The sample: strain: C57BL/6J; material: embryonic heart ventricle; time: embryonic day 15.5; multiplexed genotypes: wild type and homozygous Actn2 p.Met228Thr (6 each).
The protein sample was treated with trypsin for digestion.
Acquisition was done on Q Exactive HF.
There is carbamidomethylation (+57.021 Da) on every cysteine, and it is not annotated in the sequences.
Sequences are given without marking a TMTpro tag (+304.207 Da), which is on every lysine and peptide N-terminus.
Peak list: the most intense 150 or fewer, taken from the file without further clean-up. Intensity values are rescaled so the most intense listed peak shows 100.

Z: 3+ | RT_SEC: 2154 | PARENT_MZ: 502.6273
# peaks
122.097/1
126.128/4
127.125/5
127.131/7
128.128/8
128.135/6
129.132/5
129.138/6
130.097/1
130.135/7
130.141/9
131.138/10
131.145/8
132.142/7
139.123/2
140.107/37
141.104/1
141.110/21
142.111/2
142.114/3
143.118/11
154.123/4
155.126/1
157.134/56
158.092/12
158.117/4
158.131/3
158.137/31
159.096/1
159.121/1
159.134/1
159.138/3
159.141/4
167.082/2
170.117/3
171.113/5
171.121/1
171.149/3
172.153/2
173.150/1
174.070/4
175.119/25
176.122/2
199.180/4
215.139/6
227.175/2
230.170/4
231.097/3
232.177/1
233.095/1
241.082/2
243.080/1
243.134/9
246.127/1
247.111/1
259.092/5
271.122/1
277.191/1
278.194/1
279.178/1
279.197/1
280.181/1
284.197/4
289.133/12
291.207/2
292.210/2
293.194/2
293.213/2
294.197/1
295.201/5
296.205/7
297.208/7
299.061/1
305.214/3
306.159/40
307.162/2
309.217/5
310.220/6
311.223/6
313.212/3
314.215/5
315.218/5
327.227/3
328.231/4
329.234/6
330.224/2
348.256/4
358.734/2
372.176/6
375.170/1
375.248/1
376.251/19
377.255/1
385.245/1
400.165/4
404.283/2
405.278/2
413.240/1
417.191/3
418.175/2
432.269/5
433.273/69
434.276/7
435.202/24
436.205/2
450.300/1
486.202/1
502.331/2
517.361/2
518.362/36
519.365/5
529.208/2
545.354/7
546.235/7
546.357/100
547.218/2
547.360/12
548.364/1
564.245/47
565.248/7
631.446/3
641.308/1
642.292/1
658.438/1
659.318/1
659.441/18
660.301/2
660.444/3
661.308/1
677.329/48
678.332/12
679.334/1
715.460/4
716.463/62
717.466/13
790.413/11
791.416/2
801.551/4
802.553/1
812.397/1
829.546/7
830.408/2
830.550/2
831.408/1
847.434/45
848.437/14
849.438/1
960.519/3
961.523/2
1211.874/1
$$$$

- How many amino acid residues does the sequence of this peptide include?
  Peptide length = 11 residues.

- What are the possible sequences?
  AGLLGLLEEMR
Probability correct: 0.99

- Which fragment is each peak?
  175.119: y1
306.159: y2
435.202: y3
564.245: y4
677.329: y5
790.413: y6
847.434: y7
960.519: y8
376.251: b1
433.273: b2
546.357: b3
659.441: b4
716.463: b5
829.546: b6
158.092: y1-NH3
289.133: y2-NH3
417.191: y3-H2O
418.175: y3-NH3
546.235: y4-H2O
547.218: y4-NH3
659.318: y5-H2O
660.301: y5-NH3
830.408: y7-NH3
348.256: a1
405.278: a2
518.362: a3
631.446: a4
801.551: a6
143.118: GL-CO internal
171.113: GL internal
199.180: LL-CO internal
215.139: LE-CO internal
227.175: LL internal
231.097: EE-CO internal
241.082: EE-H2O internal
243.134: LE internal
259.092: EE internal
284.197: GLL internal
372.176: LEE internal
413.240: GLLE internal
305.214: whole tag
126.128: tag reporter
127.125: tag reporter
127.131: tag reporter
128.128: tag reporter
128.135: tag reporter
129.132: tag reporter
129.138: tag reporter
130.135: tag reporter
130.141: tag reporter
131.138: tag reporter
131.145: tag reporter
132.142: tag reporter
176.122: y1+i
307.162: y2+i
377.255: b1+i
434.276: b2+i
436.205: y3+i
519.365: a3+i
547.360: b3+i
548.364: b3+2i
565.248: y4+i
660.444: b4+i
661.308: y5-NH3+i
678.332: y5+i
679.334: y5+2i
717.466: b5+i
791.416: y6+i
802.553: a6+i
830.550: b6+i
831.408: y7-NH3+i
848.437: y7+i
849.438: y7+2i
961.523: y8+i

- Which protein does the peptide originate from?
  Myosin-2 (Myh2, G3UW82), residues 774 to 784; number of other genes with the same peptide: 5.

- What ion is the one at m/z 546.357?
  The ion observed at m/z 546.357 is b3. It represents the first 3 residues (AGL), charge 1+.